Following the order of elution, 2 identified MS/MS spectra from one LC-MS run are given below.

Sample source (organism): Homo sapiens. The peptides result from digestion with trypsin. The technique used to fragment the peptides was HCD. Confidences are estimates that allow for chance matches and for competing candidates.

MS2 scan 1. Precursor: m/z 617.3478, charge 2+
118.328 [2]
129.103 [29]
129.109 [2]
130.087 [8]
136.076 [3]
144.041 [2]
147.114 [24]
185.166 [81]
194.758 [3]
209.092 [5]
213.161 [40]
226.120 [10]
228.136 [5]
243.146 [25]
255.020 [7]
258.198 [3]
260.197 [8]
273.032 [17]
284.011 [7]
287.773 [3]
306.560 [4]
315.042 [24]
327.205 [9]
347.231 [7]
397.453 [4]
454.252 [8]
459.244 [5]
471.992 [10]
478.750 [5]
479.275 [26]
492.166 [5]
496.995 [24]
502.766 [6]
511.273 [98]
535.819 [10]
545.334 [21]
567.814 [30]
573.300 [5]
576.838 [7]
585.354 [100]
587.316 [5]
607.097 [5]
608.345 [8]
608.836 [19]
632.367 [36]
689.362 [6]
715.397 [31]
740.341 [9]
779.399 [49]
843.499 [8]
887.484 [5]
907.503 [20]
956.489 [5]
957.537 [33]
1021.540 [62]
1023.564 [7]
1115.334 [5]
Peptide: VINKM(ox)SPTSLK
Confidence: 99%
PTMs: oxidation on M5
Calculated mass: 1232.6799 Da
Source protein: 3-hydroxyisobutyryl-CoA hydrolase, mitochondrial (HIBCH, Q6NVY1)
Organism: Homo sapiens
Observed mass: 1232.681 Da
Marked peaks: [(129.103, "y1-18"), (130.087, "y1-17"), (147.114, "y1"), (185.166, "a2"), (213.161, "b2"), (228.136, "internal IN"), (243.146, "internal NK"), (260.197, "y2"), (327.205, "b3"), (347.231, "y3"), (454.252, "y8(2+)"), (478.750, "b9-18(2+)"), (479.275, "y9-64(2+)"), (502.766, "y9-17(2+)"), (511.273, "y9(2+)"), (535.819, "y10-64(2+)"), (545.334, "y5"), (567.814, "y10(2+)"), (585.354, "precursor-64(2+)"), (608.345, "precursor-18(2+)"), (608.836, "precursor-17(2+)"), (632.367, "y6"), (689.362, "b6"), (779.399, "y7"), (843.499, "y8-64"), (907.503, "y8"), (956.489, "b9-18"), (957.537, "y9-64"), (1021.540, "y9")]

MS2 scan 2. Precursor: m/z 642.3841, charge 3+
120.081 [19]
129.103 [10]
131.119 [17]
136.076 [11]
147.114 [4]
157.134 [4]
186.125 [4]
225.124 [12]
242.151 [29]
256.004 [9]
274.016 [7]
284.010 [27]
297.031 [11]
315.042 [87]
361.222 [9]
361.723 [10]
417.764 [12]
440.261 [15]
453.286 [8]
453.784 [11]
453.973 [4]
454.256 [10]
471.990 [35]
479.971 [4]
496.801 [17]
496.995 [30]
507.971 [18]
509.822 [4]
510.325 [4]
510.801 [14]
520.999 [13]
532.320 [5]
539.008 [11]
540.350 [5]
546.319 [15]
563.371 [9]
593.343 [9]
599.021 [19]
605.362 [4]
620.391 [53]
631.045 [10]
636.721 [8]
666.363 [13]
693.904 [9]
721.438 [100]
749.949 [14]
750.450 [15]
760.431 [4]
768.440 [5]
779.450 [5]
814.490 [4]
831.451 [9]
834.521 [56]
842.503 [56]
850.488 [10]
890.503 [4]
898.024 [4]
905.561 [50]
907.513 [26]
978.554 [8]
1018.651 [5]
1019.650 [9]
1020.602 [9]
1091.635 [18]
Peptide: LQGKLGYFLALTGFRLK
Confidence: 99%
PTMs: none
Calculated mass: 1924.1298 Da
Source protein: 3-hydroxyisobutyryl-CoA hydrolase, mitochondrial (HIBCH, Q6NVY1)
Organism: Homo sapiens
Observed mass: 1924.130 Da
Marked peaks: [(120.081, "immonium F"), (129.103, "y1-18"), (136.076, "immonium Y"), (147.114, "y1"), (186.125, "internal GK"), (225.124, "b2-17"), (242.151, "b2"), (361.222, "y6(2+)"), (417.764, "y7(2+)"), (453.286, "y8(2+)"), (454.256, "b8(2+)"), (509.822, "y9(2+)"), (510.325, "y9(2+) M+1"), (510.801, "b9(2+)"), (540.350, "b5"), (546.319, "b10(2+)"), (563.371, "y4"), (620.391, "y5"), (636.721, "precursor-17(3+)"), (721.438, "y6"), (749.949, "y13(2+)"), (750.450, "y13(2+) M+1"), (760.431, "b7"), (834.521, "y7"), (842.503, "y15(2+)"), (898.024, "y16-17(2+)"), (905.561, "y8"), (907.513, "b8"), (1018.651, "y9"), (1020.602, "b9"), (1091.635, "b10")]